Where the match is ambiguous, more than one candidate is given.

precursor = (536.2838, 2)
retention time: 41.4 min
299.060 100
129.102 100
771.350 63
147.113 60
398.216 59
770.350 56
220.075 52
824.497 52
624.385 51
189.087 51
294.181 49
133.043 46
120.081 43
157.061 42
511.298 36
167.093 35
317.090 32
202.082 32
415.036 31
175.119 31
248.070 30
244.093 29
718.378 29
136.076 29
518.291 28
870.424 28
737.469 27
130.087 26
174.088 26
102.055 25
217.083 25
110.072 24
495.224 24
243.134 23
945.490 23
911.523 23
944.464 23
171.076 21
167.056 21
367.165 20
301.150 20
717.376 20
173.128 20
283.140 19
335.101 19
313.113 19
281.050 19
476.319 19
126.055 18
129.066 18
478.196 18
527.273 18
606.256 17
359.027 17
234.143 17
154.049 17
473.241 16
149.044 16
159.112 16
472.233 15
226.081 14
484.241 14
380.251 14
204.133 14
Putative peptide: C[Carbamidomethyl]SSILLH[Carbamidomethyl]GK
Reliability: high, 90%
Formula: C45H78N14O14S
Monoisotopic mass: 1070.5543 Da
Precursor error: -1.1 ppm
Cleavages seen: 8 of 8
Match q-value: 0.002
Protein's organism: Mus musculus
Explained peaks:
110.072	immonium H
129.102	y1-H2O
130.087	y1-NH3
133.043	a1
147.113	y1
204.133	y2
220.075	a2
248.070	b2
317.090	b3-H2O
335.101	b3
398.216	y3
511.298	y4
527.273	p-H2O++
624.385	y5
737.469	y6
824.497	y7
911.523	y8

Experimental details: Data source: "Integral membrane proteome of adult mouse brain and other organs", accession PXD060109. Species: Mus musculus. Conditions of this sample: genotype: wild type; material: kidney; extract: integral membrane fraction (carbonate-extracted); time: adult. Enzymatic digestion was performed using trypsin.